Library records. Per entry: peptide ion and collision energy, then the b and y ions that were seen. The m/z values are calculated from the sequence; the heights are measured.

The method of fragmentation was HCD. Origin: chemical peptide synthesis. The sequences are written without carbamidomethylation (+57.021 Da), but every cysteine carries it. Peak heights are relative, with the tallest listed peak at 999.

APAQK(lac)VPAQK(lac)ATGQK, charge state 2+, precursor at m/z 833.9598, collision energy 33
1000.542 (999) y9
568.309 (215) b5
1099.611 (210) y10
667.377 (150) b6
368.193 (116) b4
1299.727 (99) y11
169.097 (89) b2
504.278 (80) y5
433.241 (76) y4
704.394 (67) y6
240.134 (56) b3
1498.822 (55) y13
332.193 (39) y3
903.489 (37) y8
832.452 (36) y7
798.441 (23) y14^2
500.775 (21) y9^2
482.267 (18) b9^2
582.325 (18) b10^2
147.113 (18) y1
1427.785 (17) y12
550.309 (12) y10^2
275.171 (9) y2
764.430 (8) b7

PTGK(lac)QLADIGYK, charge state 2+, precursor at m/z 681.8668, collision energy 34
480.282 (999) y4
1164.626 (725) y10
367.198 (672) y3
147.113 (668) y1
779.430 (621) y7
666.346 (534) y6
907.488 (470) y8
456.245 (453) b4
199.108 (429) b2
1265.674 (415) y11
883.452 (404) b8
595.309 (337) y5
310.176 (311) y2
584.304 (221) b5
1107.604 (159) y9
256.129 (140) b3
768.425 (97) b7

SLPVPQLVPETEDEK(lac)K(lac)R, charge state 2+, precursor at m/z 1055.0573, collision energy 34
1275.606 (999) y9
1712.870 (247) y13
175.119 (177) y1
1374.675 (163) y10
704.394 (146) y4
298.176 (129) b3
201.123 (87) b2
1487.759 (81) y11
819.421 (58) y5
1049.511 (56) y7
575.351 (40) y3
1178.554 (24) y8

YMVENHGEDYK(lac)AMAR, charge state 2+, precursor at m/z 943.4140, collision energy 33
1112.504 (999) y9
295.111 (403) b2
1249.563 (398) y10
811.413 (340) y6
625.285 (290) y10^2
175.119 (269) y1
1363.606 (202) y11
1492.649 (186) y12
926.440 (183) y7
796.362 (171) y13^2
1055.483 (158) y8
682.307 (124) y11^2
394.180 (107) b3
448.234 (103) y4
746.828 (101) y12^2
774.324 (93) b6
1075.415 (88) b9
377.197 (84) y3
1591.717 (67) y13
861.882 (66) y14^2
528.245 (65) y8^2
246.156 (62) y2
523.222 (60) b4
648.350 (55) y5
1509.631 (40) b12
637.265 (31) b5

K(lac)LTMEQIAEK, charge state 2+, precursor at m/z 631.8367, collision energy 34
949.466 (999) y8
347.193 (244) y3
848.418 (228) y7
1062.550 (213) y9
415.255 (210) b3
147.113 (208) y1
314.207 (200) b2
717.378 (190) y6
460.277 (160) y4
276.155 (67) y2
588.335 (54) y5

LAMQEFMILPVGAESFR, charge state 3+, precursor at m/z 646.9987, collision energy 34
862.442 (999) y8
666.321 (544) y6
765.389 (213) y7
431.725 (187) y8^2
851.379 (116) b7
720.339 (107) b6
175.119 (86) y1
573.270 (85) b5
185.128 (71) b2
964.463 (69) b8
609.299 (68) y5
409.219 (65) y3
975.526 (55) y9
877.934 (42) y15^2
538.262 (39) y4
488.267 (32) y9^2
322.187 (30) y2

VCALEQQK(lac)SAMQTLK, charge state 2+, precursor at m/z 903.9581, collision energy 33
778.413 (999) y7
978.529 (648) y8
361.245 (469) y3
147.113 (457) y1
691.381 (405) y6
620.344 (401) y5
1363.689 (398) y11
489.303 (380) y4
1234.646 (364) y10
260.197 (299) y2
1106.587 (267) y9
829.387 (156) b7
1476.773 (138) y12

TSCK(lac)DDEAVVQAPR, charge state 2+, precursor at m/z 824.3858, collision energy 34
1099.538 (999) y10
570.336 (683) y5
740.441 (437) y7
1299.654 (431) y11
471.267 (395) y4
984.511 (394) y9
343.209 (394) y3
272.172 (320) y2
669.404 (308) y6
869.484 (270) y8
175.119 (225) y1
189.087 (49) b2

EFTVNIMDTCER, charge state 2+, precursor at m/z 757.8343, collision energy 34
1038.434 (999) y8
811.307 (870) y6
565.240 (465) y4
924.391 (424) y7
1137.503 (289) y9
680.267 (263) y5
1238.550 (213) y10
175.119 (200) y1
277.118 (187) b2
378.166 (149) b3
464.192 (44) y3
704.361 (22) b6
304.162 (22) y2
591.277 (19) b5

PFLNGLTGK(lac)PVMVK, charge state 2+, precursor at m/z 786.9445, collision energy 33
245.128 (999) b2
573.343 (824) y5
147.113 (273) y1
830.480 (246) y7
931.528 (236) y8
1101.634 (234) y10
358.213 (156) b3
246.181 (128) y2
377.222 (88) y3
1044.612 (88) y9

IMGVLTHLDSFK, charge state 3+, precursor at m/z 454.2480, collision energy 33
847.431 (999) y7
746.383 (790) y6
609.324 (788) y5
960.515 (602) y8
147.113 (551) y1
373.695 (460) y6^2
424.219 (452) y7^2
381.213 (431) y3
496.240 (402) y4
480.761 (329) y8^2
1116.605 (224) y10
294.181 (197) y2
245.132 (140) b2
558.806 (109) y10^2
302.153 (85) b3
624.326 (77) y11^2

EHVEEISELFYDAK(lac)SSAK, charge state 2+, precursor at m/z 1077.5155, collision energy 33
267.109 (999) b2
366.177 (729) b3
1417.685 (469) y12
1088.526 (375) y9
663.367 (335) y6
941.457 (314) y8
624.262 (306) b5
392.214 (302) y4
495.220 (253) b4
1201.610 (235) y10
592.330 (235) y5
1530.769 (201) y13
147.113 (188) y1
778.394 (178) y7
737.346 (168) b6
1788.854 (156) y15
1330.652 (135) y11
1887.922 (133) y16
1066.505 (129) b9
953.421 (111) b8
1659.811 (94) y14
305.182 (90) y3
1213.573 (78) b10
709.346 (69) y12^2
218.150 (54) y2
1491.664 (49) b12